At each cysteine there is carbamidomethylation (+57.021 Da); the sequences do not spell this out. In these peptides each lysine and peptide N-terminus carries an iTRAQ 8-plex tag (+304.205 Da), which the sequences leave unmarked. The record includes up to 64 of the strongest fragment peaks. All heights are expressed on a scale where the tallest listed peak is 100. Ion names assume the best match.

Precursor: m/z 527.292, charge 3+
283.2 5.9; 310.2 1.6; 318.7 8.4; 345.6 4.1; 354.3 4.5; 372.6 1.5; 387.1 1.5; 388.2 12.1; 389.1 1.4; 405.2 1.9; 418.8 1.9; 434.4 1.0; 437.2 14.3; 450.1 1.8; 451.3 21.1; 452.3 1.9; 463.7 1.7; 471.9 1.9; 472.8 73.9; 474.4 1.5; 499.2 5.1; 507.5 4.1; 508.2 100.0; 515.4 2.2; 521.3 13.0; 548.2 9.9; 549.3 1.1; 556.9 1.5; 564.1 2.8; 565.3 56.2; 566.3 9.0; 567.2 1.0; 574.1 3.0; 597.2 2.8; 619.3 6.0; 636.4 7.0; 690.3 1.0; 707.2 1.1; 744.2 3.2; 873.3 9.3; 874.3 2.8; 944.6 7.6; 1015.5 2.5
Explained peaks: 283.2 y2^2+, 318.7 y3^2+, 354.3 y4^2+, 437.2 b4^2+, 451.3 y1, 452.3 y1 13C, 472.8 b5^2+, 499.2 b6-18^2+, 508.2 b6^2+, 521.3 precursor-18^3+, 548.2 y2-17, 549.3 y2-17 13C, 565.3 y2, 566.3 y2 13C, 574.1 y7^2+, 597.2 b2, 619.3 y3-17, 636.4 y3, 744.2 b3, 873.3 b4, 874.3 b4 13C, 944.6 b5, 1015.5 b6
Proposed sequence: EYFEAANK
Estimated confidence: 99%
Modifications: only the fixed ones
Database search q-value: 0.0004
Order taken from the database: none

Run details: Species of origin: Saccharomyces cerevisiae. Proteins were cut into peptides with trypsin. For these spectra the fragmentation method was CID. Fragment m/z values are accurate only to about 0.5.